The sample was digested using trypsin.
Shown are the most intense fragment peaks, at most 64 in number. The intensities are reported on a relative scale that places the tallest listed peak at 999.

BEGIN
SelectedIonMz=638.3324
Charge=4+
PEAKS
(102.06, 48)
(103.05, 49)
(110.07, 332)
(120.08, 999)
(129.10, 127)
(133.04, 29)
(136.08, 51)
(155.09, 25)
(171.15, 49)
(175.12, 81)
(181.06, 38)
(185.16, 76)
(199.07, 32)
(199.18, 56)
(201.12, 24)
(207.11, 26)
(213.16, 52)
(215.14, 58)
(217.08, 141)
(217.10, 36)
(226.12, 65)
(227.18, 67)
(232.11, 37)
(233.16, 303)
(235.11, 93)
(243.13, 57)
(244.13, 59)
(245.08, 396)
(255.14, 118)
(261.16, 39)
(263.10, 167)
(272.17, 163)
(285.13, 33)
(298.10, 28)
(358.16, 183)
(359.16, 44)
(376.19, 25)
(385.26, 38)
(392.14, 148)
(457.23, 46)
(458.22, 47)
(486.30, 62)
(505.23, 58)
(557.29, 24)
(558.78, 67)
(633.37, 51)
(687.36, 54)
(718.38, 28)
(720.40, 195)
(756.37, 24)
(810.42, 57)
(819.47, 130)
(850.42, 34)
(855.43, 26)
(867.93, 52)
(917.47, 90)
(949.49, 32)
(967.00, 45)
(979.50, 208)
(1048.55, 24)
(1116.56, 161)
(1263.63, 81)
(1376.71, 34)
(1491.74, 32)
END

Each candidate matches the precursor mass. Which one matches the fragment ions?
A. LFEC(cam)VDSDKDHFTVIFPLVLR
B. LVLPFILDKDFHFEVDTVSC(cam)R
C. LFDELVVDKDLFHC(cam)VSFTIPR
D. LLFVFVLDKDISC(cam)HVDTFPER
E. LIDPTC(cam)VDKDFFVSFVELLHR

Option C. Tally of matched b and y ions: 2 for A, 2 for B, 20 for C, 2 for D and 2 for E.

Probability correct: 0.99
Peaks accounted for:
m/z 102.06: E immonium
m/z 110.07: H immonium
m/z 120.08: F immonium
m/z 133.04: C(cam) immonium
m/z 175.12: y1
m/z 185.16: int. LV-CO
m/z 207.11: int. SF-CO
m/z 213.16: int. LV
m/z 215.14: int. TI
m/z 217.08: int. DE-CO
m/z 217.10: int. SF-H2O
m/z 233.16: a2
m/z 235.11: int. SF
m/z 243.13: int. EL
m/z 244.13: int. DK
m/z 245.08: int. DE
m/z 255.14: y2-NH3
m/z 261.16: b2
m/z 263.10: int. FD
m/z 272.17: y2
m/z 285.13: int. FH
m/z 298.10: int. HC(cam)
m/z 358.16: int. DEL
m/z 359.16: int. DKD
m/z 376.19: b3
m/z 385.26: y3
m/z 392.14: int. FDE
m/z 457.23: int. DELV
m/z 458.22: int. VDKD
m/z 486.30: y4
m/z 505.23: b4
m/z 558.78: y9++
m/z 633.37: y5
m/z 720.40: y6
m/z 810.42: y13++
m/z 819.47: y7
m/z 867.93: y14++
m/z 917.47: y15++
m/z 967.00: y16++
m/z 979.50: y8
m/z 1116.56: y9
m/z 1263.63: y10
m/z 1376.71: y11
m/z 1491.74: y12